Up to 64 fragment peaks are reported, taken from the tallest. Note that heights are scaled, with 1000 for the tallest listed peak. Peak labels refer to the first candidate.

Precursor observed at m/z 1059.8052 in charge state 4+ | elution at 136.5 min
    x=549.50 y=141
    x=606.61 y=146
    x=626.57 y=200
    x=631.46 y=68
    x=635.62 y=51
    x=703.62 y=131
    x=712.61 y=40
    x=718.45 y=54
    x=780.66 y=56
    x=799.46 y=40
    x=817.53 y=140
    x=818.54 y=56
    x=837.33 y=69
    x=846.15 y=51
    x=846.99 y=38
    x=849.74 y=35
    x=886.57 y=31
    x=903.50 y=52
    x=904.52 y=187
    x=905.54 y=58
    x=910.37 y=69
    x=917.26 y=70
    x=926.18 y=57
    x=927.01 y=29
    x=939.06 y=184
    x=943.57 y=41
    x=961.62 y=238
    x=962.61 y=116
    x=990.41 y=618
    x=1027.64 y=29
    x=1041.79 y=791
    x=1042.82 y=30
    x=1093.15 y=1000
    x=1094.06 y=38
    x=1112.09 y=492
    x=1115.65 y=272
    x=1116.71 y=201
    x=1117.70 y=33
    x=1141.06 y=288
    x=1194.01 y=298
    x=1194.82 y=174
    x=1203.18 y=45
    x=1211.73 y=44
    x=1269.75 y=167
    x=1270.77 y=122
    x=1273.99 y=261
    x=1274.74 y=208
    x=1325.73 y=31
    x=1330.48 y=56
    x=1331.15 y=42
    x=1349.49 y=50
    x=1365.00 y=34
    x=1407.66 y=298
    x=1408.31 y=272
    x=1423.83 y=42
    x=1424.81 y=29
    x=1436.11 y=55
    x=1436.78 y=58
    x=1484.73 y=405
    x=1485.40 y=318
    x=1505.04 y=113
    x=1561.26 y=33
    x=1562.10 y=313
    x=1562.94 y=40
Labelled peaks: y(11) = 1211.73 | y(11)^2+ = 606.61 | y(12) = 1325.73 | y(22)^2+ = 1194.01 | y(23)^2+ = 1273.99 | y(24)^2+ = 1330.48 | y(26)^2+ = 1407.66 | y(28)^2+ = 1484.73 | b(4) = 631.46 | b(5) = 718.45 | b(6) = 817.53 | b(7) = 904.52 | b(8) = 961.62 | b(10) = 1115.65 | b(12) = 1269.75 | b(14) = 1423.83 | b(30)^2+ = 1562.10 | y(13)-17 = 1436.78 | b(6)-18 = 799.46 | b(7)-18 = 886.57 | b(8)-18 = 943.57 | b(6) isotope = 818.54 | b(7) isotope = 905.54 | b(8) isotope = 962.61 | b(12) isotope = 1270.77 | b(14) isotope = 1424.81
Candidate sequences:
* [TMT6plex]-SQSVSVSGPGPGPGPGLC[Carbamidomethyl]PGPNVLLNQQNPPAPQPQHLAR	90%
PTMs: a TMT 6/10/11-plex tag on the N-terminus and carbamidomethylation on C18
Molecular formula: C181[13C]4H296N55[15N]O56S
Theoretical neutral mass: 4235.1861 Da
Error: +1.3 ppm
Explained intensity: 37%
Backbone bonds with an ion: 14 of 39
Source protein: Cleavage stimulation factor subunit 2 tau variant (CSTF2T, Q9H0L4)
Protein positions: 205-244
Organism: Homo sapiens
Order taken from the database: S1-V4, P9-G10, P11-G12, P13-G14, P15-G16, P19-Q28, P31-R40

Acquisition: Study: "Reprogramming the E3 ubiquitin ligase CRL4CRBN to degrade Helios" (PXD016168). The sample is from Homo sapiens. Protease used: trypsin. Mass spectrometer: Orbitrap Fusion Lumos. Fragmentation method: CID. Fragment tolerance: 0.5 m/z.